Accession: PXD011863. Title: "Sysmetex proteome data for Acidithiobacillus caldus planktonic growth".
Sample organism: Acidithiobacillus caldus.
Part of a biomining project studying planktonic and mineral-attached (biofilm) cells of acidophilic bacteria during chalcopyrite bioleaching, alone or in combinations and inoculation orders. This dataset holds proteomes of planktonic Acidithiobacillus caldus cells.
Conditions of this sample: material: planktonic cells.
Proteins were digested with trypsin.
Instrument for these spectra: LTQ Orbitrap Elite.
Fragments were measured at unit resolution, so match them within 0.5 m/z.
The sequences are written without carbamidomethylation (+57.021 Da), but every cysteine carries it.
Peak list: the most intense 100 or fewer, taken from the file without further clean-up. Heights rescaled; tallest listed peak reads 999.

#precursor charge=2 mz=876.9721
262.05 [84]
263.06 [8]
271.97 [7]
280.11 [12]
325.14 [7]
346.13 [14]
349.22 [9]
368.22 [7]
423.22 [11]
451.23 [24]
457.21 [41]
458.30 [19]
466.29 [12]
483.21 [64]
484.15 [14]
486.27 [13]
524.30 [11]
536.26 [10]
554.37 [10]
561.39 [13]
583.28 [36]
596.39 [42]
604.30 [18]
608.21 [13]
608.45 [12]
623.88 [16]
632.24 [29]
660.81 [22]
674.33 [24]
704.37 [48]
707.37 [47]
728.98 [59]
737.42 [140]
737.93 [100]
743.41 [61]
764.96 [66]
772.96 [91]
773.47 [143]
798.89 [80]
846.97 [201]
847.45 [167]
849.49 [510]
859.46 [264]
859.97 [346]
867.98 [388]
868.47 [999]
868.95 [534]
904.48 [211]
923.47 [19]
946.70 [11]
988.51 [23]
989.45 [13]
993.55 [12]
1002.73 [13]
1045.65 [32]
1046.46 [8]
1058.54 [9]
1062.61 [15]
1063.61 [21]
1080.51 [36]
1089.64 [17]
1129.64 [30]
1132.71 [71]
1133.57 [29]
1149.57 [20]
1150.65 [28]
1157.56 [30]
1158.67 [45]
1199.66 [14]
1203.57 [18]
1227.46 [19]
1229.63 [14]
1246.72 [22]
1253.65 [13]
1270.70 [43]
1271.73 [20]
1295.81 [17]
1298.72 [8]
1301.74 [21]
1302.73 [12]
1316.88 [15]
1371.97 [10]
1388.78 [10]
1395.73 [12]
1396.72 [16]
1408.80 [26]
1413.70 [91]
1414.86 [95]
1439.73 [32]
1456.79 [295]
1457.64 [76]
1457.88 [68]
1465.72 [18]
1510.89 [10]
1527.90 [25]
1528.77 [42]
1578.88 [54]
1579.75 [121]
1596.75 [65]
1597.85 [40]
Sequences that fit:
  HAAPLNSGRPGVLHGNR (0.99)
Modified residues: none; Chemical formula: C74H121N29O21; Error: +0.3 ppm; Matched intensity: 42%; Backbone bonds with an ion: 6 of 16; Source protein: Tryptophan synthase beta chain (trpB, A0A1E7YR47); Protein's organism: Acidithiobacillus caldus; Measured neutral mass: 1751.930 Da; Order not shown by the fragments: H1-A2, P4-R9, P10-V12, H14-N16
Annotation:
483.21	y4
596.39	y5
849.49	y8
737.42	y14^2
772.96	y15^2
904.48	b9
1157.56	b12
1270.70	b13
1578.88	b16
988.51	y9-NH3
1045.65	y10-NH3
1132.71	y11-NH3
1246.72	y12-NH3
1456.79	y14-NH3
1527.90	y15-NH3
262.05	b3-H2O
674.33	b7-NH3
1129.64	a12
867.98	precursor-H2O^2
868.95	precursor-NH3^2
484.15	y4+i
989.45	y9-NH3+i
1046.46	y10-NH3+i
1133.57	y11-NH3+i
1271.73	b13+i
1457.64	y14-NH3+i